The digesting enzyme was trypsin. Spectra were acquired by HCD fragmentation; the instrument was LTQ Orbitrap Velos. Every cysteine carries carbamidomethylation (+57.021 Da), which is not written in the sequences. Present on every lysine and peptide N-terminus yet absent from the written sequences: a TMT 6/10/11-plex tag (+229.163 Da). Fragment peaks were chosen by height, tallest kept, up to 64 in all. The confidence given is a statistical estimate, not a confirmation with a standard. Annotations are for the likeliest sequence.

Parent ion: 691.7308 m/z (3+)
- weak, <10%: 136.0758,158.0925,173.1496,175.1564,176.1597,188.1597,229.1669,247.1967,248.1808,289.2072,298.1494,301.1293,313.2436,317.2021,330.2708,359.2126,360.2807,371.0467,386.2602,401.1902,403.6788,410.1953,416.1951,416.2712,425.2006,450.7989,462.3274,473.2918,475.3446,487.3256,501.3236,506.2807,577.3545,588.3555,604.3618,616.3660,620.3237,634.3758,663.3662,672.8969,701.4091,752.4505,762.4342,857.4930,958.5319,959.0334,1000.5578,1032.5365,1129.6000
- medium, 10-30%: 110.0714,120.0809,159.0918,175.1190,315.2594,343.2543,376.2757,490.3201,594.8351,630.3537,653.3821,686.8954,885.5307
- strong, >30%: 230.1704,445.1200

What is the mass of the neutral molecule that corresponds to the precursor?
In daltons, 2072.171, from (m/z − 1.00728) × 3.

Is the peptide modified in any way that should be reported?
No, nothing to report.

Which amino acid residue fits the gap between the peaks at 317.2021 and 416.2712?
Gap of 99.0691 observed, consistent with residue mass 99.0684 for valine (V).

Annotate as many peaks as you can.
175.1190 y1 +R, 701.4091 y5, 885.5307 y7 +AI, 1000.5578 y8 +D, 1129.6000 y9 +E, 317.2021 b1 +S, 416.2712 b2 +V, 594.8351 b7(2+), 630.3537 b8(2+) +A, 686.8954 b9(2+) +I, 158.0925 y1-NH3, 289.2072 a1, 159.0918 W immonium, 230.1704 tag ion

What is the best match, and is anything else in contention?
SVNGKEDAIWNLLR - firm

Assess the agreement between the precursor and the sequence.
The deviation from the calculated m/z of 691.7334 is -3.8 ppm.